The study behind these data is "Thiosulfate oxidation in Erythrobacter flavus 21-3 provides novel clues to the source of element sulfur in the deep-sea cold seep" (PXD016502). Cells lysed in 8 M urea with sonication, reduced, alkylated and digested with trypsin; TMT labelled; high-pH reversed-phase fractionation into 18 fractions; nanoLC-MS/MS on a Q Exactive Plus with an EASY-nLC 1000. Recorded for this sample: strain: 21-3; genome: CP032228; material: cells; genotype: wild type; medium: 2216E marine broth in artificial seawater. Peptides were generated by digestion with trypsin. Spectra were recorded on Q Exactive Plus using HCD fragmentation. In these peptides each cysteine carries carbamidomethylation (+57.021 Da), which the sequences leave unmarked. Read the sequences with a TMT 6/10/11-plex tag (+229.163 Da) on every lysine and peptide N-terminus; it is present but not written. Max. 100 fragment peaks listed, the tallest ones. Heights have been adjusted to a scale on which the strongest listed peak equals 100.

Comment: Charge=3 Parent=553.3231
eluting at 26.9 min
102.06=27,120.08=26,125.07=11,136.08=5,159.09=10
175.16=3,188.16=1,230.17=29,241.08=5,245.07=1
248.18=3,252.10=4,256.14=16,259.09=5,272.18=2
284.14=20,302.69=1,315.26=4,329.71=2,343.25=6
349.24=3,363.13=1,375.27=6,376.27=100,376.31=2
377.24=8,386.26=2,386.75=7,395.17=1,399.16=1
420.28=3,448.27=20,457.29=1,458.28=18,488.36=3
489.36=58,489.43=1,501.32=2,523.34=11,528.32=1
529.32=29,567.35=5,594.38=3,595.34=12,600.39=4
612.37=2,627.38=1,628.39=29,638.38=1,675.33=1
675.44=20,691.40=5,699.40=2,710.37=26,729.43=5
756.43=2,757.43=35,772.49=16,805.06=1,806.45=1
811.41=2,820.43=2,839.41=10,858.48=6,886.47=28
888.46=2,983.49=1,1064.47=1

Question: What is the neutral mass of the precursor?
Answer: M = (m/z − 1.00728) × 3 = 1656.947 Da.

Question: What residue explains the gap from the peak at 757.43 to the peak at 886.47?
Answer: The spacing comes out at 129.04. That corresponds to glutamate (E), residue mass 129.04.

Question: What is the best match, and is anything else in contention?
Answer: IDAVEEPWIK
Conf.: 99%

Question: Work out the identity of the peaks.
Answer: y1 376.27, y2 489.36, b5 757.43, whole tag 230.17, b4 628.39, b3 529.32, b6 886.47, imm E 102.06, internal PW 284.14, y3 675.44, b2 458.28, y4 772.49, internal PW-CO 256.14, imm W 159.09, y4 2+ 386.75, a6 858.48, b1 343.25, internal EE-H2O 241.08, internal EE 259.09, a5 729.43, a4 600.39, a1 315.26, a3 501.32, y3-NH3 2+ 329.71

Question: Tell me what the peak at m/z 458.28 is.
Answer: m/z 458.28 corresponds to b2, i.e. the first 2 residues (ID), charge 1+.

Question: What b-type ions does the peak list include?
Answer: b1, b2, b3, b4, b5 and b6.